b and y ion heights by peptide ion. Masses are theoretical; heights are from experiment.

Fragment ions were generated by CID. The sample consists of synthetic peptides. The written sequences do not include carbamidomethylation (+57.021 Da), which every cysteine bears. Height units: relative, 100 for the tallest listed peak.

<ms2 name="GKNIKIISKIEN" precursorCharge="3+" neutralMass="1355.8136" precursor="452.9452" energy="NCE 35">
<mass>133.061 186.124 262.103 271.176 300.167 327.719 352.203 375.187 384.261 408.745 413.251 427.777 472.792 491.824 503.282 529.334 541.346 548.366 586.356 590.314 612.887 650.403 654.430 703.398 767.514 816.483</mass>
<I>3.1 18.8 3.1 6.2 4.7 40.6 17.2 6.2 37.5 46.9 23.4 31.2 10.9 6.2 10.9 15.6 37.5 12.5 75.0 100.0 45.3 4.7 20.3 54.7 3.1 17.2</I>
<annotation>"y1" "b2" "y2" "b5^2" "b3" "b6^2" "y6^2" "y3" "b7^2" "y7^2" "b4" "b8^2" "y8^2" "b9^2" "y4" "y9^2" "b5" "b10^2" "y10^2" "y5" "b11^2" "y11^2" "b6" "y6" "b7" "y7"</annotation>
</ms2>

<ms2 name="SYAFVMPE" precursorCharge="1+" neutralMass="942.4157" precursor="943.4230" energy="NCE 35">
<mass>376.154 469.208 475.222 568.277 622.291 693.328 699.317 796.370</mass>
<I>8.0 2.0 1.0 14.0 2.0 3.0 100.0 5.0</I>
<annotation>"y3" "b4" "y4" "b5" "y5" "y6" "b6" "b7"</annotation>
</ms2>

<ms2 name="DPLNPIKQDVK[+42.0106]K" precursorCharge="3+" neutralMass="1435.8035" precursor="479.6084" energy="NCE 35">
<mass>147.113 213.087 266.160 317.218 326.171 330.190 389.727 394.237 416.287 440.214 450.779 453.756 499.306 511.269 531.314 537.267 556.327 560.803 612.869 645.856 650.351 659.372 661.396 778.446 787.467</mass>
<I>2.0 7.0 1.0 4.0 14.0 3.0 1.0 8.0 7.0 21.0 6.0 19.0 100.0 6.0 11.0 1.0 85.0 2.0 52.0 3.0 9.0 13.0 5.0 4.0 4.0</I>
<annotation>"y1" "b2" "y4^2" "y2" "b3" "y5^2" "b7^2" "y6^2" "y3" "b4" "y7^2" "b8^2" "y8^2" "b9^2" "y4" "b5" "y9^2" "b10^2" "y10^2" "b11^2" "b6" "y5" "y11^2" "b7" "y6"</annotation>
</ms2>

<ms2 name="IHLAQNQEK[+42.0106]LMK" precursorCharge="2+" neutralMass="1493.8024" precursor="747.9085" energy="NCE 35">
<mass>251.150 278.153 364.234 391.237 409.726 435.271 530.776 552.793 561.343 563.330 566.295 609.336 622.837 674.856 677.373 690.385 691.366 805.432 818.444 932.487 934.474 1060.546 1104.580 1131.583 1217.664 1244.667 1348.704</mass>
<I>46.0 5.0 49.0 8.0 1.0 11.0 2.0 7.0 13.0 15.0 2.0 7.0 6.0 7.0 8.0 8.0 34.0 6.0 10.0 31.0 12.0 32.0 12.0 78.0 15.0 100.0 14.0</I>
<annotation>"b2" "y2" "b3" "y3" "y6^2" "b4" "y8^2" "b9^2" "y4" "b5" "y9^2" "b10^2" "y10^2" "b11^2" "b6" "y5" "y11^2" "b7" "y6" "y7" "b8" "y8" "b9" "y9" "b10" "y10" "b11"</annotation>
</ms2>

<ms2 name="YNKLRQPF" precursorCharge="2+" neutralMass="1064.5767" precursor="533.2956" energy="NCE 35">
<mass>166.086 263.139 278.114 338.200 391.198 394.742 402.230 406.208 450.756 451.764 519.293 547.299 660.383 675.394 788.478 803.452 902.521</mass>
<I>8.0 45.0 23.0 1.0 6.0 72.0 8.0 10.0 28.0 86.0 20.0 54.0 100.0 15.0 51.0 50.0 2.0</I>
<annotation>"y1" "y2" "b2" "b5^2" "y3" "y6^2" "b6^2" "b3" "b7^2" "y7^2" "b4" "y4" "y5" "b5" "y6" "b6" "y7"</annotation>
</ms2>

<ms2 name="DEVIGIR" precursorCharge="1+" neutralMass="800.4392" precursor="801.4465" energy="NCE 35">
<mass>245.077 344.145 345.224 457.229 458.309 514.251 557.377 627.335 686.420</mass>
<I>5.0 10.0 2.0 1.0 4.0 5.0 57.0 3.0 100.0</I>
<annotation>"b2" "b3" "y3" "b4" "y4" "b5" "y5" "b6" "y6"</annotation>
</ms2>

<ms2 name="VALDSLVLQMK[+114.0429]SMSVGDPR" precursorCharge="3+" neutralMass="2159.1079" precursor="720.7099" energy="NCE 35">
<mass>272.172 284.197 315.664 381.184 387.199 399.224 424.700 444.220 486.256 543.289 545.769 599.340 611.289 630.321 656.868 675.319 698.408 700.384 731.861 761.361 765.905 781.395 809.421 811.492 837.937 848.393 858.955 881.453 887.466 938.966 939.551 944.979 993.505 995.508 1031.027 1070.591 1090.531 1221.571 1312.729</mass>
<I>31.0 6.0 2.0 2.0 4.0 9.0 3.0 26.0 5.0 18.0 9.0 13.0 25.0 34.0 26.0 14.0 34.0 19.0 14.0 11.0 5.0 29.0 11.0 12.0 10.0 30.0 13.0 26.0 8.0 23.0 31.0 22.0 5.0 100.0 15.0 7.0 2.0 1.0 6.0</I>
<annotation>"y2" "b3" "y6^2" "y7^2" "y3" "b4" "y8^2" "y4" "b5" "y5" "y9^2" "b6" "y10^2" "y6" "b11^2" "y11^2" "b7" "b12^2" "y12^2" "y7" "b13^2" "y13^2" "b14^2" "b8" "y14^2" "y8" "b15^2" "y15^2" "b16^2" "y16^2" "b9" "b17^2" "b18^2" "y17^2" "y18^2" "b10" "y9" "y10" "b11"</annotation>
</ms2>

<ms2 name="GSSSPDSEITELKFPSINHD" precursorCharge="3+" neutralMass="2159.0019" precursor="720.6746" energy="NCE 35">
<mass>232.093 319.125 341.661 385.147 415.196 416.178 479.243 531.205 535.785 585.263 600.306 650.830 682.315 707.372 771.894 815.410 829.384 831.896 872.923 921.449 957.479 964.965 1008.481 1013.989 1070.563 1090.453 1203.538</mass>
<I>3.0 6.0 2.0 1.0 2.0 3.0 1.0 1.0 8.0 2.0 3.0 8.0 16.0 5.0 4.0 10.0 9.0 2.0 12.0 100.0 4.0 60.0 27.0 1.0 1.0 1.0 1.0</I>
<annotation>"b3" "b4" "y6^2" "y3" "y7^2" "b5" "y8^2" "b6" "y9^2" "y5" "y10^2" "y11^2" "y6" "y12^2" "y13^2" "y14^2" "y7" "b16^2" "y15^2" "y16^2" "y8" "y17^2" "y18^2" "b19^2" "y9" "b11" "b12"</annotation>
</ms2>